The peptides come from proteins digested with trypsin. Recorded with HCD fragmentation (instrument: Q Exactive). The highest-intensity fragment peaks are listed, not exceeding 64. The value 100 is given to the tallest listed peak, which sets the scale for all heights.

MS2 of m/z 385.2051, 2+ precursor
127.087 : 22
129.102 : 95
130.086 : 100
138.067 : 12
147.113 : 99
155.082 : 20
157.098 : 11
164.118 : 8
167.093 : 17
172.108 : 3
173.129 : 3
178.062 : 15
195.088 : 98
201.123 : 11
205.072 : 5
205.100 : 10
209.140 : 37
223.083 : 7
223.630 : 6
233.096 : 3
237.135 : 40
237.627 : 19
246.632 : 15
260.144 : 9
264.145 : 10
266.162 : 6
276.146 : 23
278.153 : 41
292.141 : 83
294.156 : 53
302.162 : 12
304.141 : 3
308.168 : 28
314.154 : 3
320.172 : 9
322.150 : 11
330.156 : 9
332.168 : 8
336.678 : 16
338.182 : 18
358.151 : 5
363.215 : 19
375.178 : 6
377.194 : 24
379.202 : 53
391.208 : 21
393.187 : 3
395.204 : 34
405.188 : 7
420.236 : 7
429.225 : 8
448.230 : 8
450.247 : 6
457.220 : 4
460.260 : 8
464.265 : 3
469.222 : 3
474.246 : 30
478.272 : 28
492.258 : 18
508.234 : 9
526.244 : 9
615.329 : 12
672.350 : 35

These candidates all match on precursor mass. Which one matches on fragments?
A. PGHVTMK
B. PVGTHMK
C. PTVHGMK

A - PGHVTMK. Matched b and y ions stand at 13 for A, 6 for B and 6 for C.

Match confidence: 0.99
Annotated peaks: 147.11 (y1); 278.15 (y2); 379.20 (y3); 478.27 (y4); 615.33 (y5); 308.17 (y5 2+); 672.35 (y6); 336.68 (y6 2+); 155.08 (b2); 292.14 (b3); 391.21 (b4); 492.26 (b5); 246.63 (b5 2+); 129.10 (y1-H2O); 130.09 (y1-NH3); 260.14 (y2-H2O); 460.26 (y4-H2O); 474.25 (b5-H2O); 237.63 (b5-H2O 2+); 127.09 (a2); 264.15 (a3); 363.22 (a4); 464.27 (a5); 167.09 (internal-GH-CO); 173.13 (internal-VT-CO); 195.09 (internal-GH); 201.12 (internal-VT); 205.10 (internal-TM-CO); 209.14 (internal-HV-CO); 233.10 (internal-TM); 237.14 (internal-HV); 294.16 (internal-GHV); 320.17 (internal-HVT-H2O); 338.18 (internal-HVT); 395.20 (internal-GHVT); 469.22 (internal-HVTM)